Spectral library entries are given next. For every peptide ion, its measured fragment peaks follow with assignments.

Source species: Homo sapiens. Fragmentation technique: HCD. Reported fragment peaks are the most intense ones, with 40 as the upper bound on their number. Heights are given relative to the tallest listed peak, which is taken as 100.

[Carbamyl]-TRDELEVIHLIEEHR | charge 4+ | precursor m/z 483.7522
136.075|23%
147.112|13%
175.118|26% (y1)
187.143|15%
199.180|71% (int. LI-CO)
201.122|6%
212.107|15% (y3-H2O++)
215.138|10% (int. EL-CO)
223.154|10% (int. IH-CO)
227.174|24% (int. LI)
234.124|5%
243.133|11% (int. EL)
251.149|32% (int. IH)
312.176|28% (y2)
350.217|5% (int. VIH)
364.231|6% (int. IHL)
416.184|5% (b3)
419.561|5%
461.247|11%
464.284|11%
467.247|64% (y7++)
502.221|13%
517.234|13% (a4)
523.787|17% (y8++)
528.199|5% (b4-NH3)
543.232|25%
545.229|100% (b4)
570.260|24% (y4)
573.323|14% (y9++)
611.356|26%
628.841|25% (y10-H2O++)
637.843|16% (y10++)
658.312|31% (b5)
683.344|51% (y5)
722.387|14%
740.395|93%
787.351|16% (b6)
796.430|41% (y6)
853.478|39%
933.488|6% (y7)
Posterior probability: 99%

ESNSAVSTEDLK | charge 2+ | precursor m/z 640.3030
129.102|5% (y1-H2O)
133.712|4%
135.623|4%
137.687|4%
158.414|4%
199.070|7% (b2-H2O)
199.694|5%
206.649|5%
214.325|5%
226.654|5%
260.197|8% (y2)
284.009|6%
294.952|40%
313.114|10% (b3-H2O)
382.138|35%
400.147|25% (b4-H2O)
447.219|6%
453.170|43%
454.160|7%
471.185|24% (b5-H2O)
504.264|9% (y4)
692.347|100% (y6)
791.422|56% (y7)
792.415|29%
862.455|23% (y8)
949.486|10% (y9)
1056.010|7%
Posterior probability: 99%